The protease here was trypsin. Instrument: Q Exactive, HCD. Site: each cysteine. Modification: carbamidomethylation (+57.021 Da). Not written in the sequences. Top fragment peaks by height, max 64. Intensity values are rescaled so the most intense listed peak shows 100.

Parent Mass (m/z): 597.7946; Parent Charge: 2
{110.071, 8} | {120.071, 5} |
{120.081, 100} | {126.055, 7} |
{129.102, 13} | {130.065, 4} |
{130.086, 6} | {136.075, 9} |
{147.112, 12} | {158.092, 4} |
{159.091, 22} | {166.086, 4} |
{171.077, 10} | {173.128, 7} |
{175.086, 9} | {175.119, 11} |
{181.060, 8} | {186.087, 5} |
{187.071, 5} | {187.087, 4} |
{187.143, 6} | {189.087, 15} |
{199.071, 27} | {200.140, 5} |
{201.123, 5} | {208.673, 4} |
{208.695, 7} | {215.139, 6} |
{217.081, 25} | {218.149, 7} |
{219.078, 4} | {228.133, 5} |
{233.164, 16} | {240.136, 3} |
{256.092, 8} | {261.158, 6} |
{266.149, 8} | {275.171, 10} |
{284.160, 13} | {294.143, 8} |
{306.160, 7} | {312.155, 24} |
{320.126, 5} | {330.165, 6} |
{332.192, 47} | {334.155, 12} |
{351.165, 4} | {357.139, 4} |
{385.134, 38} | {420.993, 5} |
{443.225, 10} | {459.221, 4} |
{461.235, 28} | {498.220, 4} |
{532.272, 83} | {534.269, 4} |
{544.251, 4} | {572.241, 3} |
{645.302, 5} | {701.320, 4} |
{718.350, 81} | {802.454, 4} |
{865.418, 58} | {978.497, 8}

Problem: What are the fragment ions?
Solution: 147.11 = y1 +K, 218.15 = y2 +A, 275.17 = y3 +G, 332.19 = y4 +G, 461.24 = y5 +E, 532.27 = y6 +A, 718.35 = y7 +W, 865.42 = y8 +F, 978.50 = y9 +I, 217.08 = b2 +ES, 330.17 = b3 +I, 129.10 = y1-H2O, 130.09 = y1-NH3, 200.14 = y2-H2O, 201.12 = y2-NH3, 443.23 = y5-H2O, 701.32 = y7-NH3, 351.17 = y7-NH3^2+, 199.07 = b2-H2O, 312.16 = b3-H2O, 459.22 = b4-H2O, 645.30 = b5-H2O, 189.09 = a2, 186.09 = internal GGA, 187.07 = internal EG, 233.16 = internal IF-CO, 261.16 = internal IF, 306.16 = internal FW-CO, 334.16 = internal FW, 534.27 = internal SIFW, 120.08 = F immonium, 159.09 = W immonium

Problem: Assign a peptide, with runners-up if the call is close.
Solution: ESIFWAEGGAK (very high)

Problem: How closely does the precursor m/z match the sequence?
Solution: Calculated m/z 597.7931 implies an error of +2.5 ppm.